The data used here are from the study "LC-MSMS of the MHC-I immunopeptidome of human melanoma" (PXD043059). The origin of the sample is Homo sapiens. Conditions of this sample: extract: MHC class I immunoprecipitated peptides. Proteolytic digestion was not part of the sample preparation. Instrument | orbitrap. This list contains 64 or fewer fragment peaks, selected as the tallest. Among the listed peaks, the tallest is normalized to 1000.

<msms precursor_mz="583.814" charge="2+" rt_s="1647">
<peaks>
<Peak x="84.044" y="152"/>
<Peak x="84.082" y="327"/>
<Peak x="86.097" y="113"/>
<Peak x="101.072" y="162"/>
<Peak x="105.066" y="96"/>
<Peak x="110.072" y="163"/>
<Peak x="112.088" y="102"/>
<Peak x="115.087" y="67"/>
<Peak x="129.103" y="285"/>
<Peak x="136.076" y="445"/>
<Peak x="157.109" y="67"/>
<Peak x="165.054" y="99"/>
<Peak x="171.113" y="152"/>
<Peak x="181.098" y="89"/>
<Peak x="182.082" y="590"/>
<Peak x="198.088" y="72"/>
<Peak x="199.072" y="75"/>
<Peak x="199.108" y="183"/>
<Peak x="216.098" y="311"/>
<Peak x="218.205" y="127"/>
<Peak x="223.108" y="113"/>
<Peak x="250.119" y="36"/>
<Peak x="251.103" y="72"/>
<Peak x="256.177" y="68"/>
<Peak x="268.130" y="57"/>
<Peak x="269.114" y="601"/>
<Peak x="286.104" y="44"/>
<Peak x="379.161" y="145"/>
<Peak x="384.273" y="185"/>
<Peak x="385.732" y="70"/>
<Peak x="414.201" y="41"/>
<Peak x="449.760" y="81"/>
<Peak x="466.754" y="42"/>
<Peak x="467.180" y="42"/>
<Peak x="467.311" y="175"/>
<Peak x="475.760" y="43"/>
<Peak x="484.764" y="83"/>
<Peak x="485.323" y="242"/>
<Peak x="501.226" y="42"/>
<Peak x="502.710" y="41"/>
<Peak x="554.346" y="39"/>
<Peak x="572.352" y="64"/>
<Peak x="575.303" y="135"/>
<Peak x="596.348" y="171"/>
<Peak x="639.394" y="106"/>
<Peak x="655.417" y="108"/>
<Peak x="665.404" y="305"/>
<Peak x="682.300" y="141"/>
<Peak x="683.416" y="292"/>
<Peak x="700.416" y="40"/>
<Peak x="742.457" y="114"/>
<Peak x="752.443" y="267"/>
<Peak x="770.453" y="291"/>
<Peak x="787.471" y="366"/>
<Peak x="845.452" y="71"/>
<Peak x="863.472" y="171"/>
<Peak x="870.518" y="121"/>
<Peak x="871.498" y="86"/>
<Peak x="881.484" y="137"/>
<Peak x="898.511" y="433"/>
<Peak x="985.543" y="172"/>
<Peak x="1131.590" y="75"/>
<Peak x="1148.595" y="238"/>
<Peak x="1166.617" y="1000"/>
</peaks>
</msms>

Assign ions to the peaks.
y_1 +Y at 182.082, y_2 +S at 269.114, y_6 at 682.300, b_2 +RV at 256.177, b_3 +K at 384.273, b_4 +T at 485.323, b_6 +PT at 683.416, b_7 +S at 770.453, b_7 2+ at 385.732, b_8 +Q at 898.511, b_8 2+ at 449.760, b_9 +S at 985.543, y_2-H2O at 251.103, y_3-H2O at 379.161, y_4-NH3 at 467.180, b_4-H2O at 467.311, b_6-H2O at 665.404, b_7-H2O at 752.443, b_8-NH3 at 881.484, b_9-NH3 2+ at 484.764, a_7 at 742.457, a_8 at 870.518, p-NH3 2+ at 575.303, p at 1166.617, internal TP-CO at 171.113, internal TP-H2O at 181.098, internal SQ-H2O at 198.088, internal TP at 199.108, internal SQ at 216.098, internal PTSQ at 414.201, Imm-Q-NH3 at 84.044, Imm-K-NH3 at 84.082, Imm-Q at 101.072, Imm-R-NH3 at 112.088, Imm-Y at 136.076

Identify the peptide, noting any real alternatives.
RVKTPTSQSY, very strong, 99%